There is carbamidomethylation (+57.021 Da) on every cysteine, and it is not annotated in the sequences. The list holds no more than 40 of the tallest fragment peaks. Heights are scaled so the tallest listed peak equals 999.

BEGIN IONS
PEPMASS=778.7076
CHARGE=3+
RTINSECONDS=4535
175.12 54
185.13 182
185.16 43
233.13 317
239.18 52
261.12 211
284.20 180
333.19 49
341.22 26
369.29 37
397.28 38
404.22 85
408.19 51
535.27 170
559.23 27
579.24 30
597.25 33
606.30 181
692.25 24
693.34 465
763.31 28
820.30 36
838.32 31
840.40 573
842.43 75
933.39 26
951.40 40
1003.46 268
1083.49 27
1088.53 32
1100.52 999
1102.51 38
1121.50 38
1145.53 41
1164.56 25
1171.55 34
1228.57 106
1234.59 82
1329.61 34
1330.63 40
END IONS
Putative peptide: IAVIGGSEDYTGAPYFSAMASAR [99%]
Monoisotopic mass: 2333.0998 Da
Protein: ATP-dependent (S)-NAD(P)H-hydrate dehydratase (SMACR_05960, A0A8S8ZX70)
Location: 67-89
Organism: Sordaria macrospora
Peak annotations:
- 175.12: y1
- 333.19: y3
- 404.22: y4
- 535.27: y5
- 606.30: y6
- 693.34: y7
- 840.40: y8
- 1003.46: y9
- 1100.52: y10
- 1171.55: y11
- 1228.57: y12
- 185.13: b2
- 284.20: b3
- 397.28: b4
- 842.43: b9
- 1234.59: b13
- 1083.49: y10-17
- 1088.53: b11-18
- 369.29: a4
- 233.13: int(PY-28)
- 261.12: int(PY)
- 341.22: int(AVIG)
- 408.19: int(PYF)

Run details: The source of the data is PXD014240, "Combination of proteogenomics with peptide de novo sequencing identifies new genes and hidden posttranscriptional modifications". The sample was taken from Sordaria macrospora. Conditions of this sample: strain: R19027 (wild type); genotype: wild type; genome: PRJNA391581; material: mycelium; time: 7 days; medium: BMM liquid medium; method: trypsin digestion, pH 8. Proteins were proteolysed with trypsin.